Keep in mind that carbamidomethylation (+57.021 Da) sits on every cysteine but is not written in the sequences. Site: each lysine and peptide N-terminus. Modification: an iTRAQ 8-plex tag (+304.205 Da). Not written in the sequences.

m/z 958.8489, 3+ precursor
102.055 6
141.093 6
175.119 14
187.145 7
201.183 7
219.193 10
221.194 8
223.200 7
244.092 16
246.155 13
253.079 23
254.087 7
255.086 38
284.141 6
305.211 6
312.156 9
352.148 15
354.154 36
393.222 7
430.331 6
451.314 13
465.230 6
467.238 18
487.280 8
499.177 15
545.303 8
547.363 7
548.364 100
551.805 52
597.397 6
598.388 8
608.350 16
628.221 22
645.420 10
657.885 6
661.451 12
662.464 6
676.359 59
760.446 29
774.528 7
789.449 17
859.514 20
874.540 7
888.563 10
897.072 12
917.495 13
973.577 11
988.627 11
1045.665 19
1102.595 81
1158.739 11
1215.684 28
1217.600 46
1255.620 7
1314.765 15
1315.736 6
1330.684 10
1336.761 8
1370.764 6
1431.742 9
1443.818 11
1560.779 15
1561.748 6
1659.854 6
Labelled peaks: y1 +R at 175.119 | y2 +A at 246.155 | y3 +F at 393.222 | y5 +PW at 676.359 | y6 +L at 789.449 | y7 +Q at 917.495 | y10 +DGQ at 1217.600 | y11 +I at 1330.684 | y12 +T at 1431.742 | y13 +E at 1560.779 | y14 +V at 1659.854 | b4 at 645.420 | b5 +D at 760.446 | b6 +V at 859.514 | b8 +NE at 1102.595 | b9 +L at 1215.684 | b10 +V at 1314.765 | b11 +E at 1443.818 | Imm-E at 102.055 | cleaved tag at 305.211
Assignment: GLGLDVNELVETIDGQQLPWFAR - very high
Modified residues: only the fixed ones
Explained intensity: 40%
Backbone bonds with an ion: 15 of 22
Protein match: Uncharacterized protein (PHATRDRAFT_50451, B7GE59)
Taxon: Phaeodactylum tricornutum
Neutral mass: 2873.525 Da
Residues whose order the peaks leave open: G1-L4, N7-E8, D14-Q16, P19-W20

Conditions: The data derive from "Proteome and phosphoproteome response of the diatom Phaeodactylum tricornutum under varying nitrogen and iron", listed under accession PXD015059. Derived from Phaeodactylum tricornutum. Conditions of this sample: material: cells. Protein cleavage by trypsin. The instrument used was LTQ Orbitrap Velos.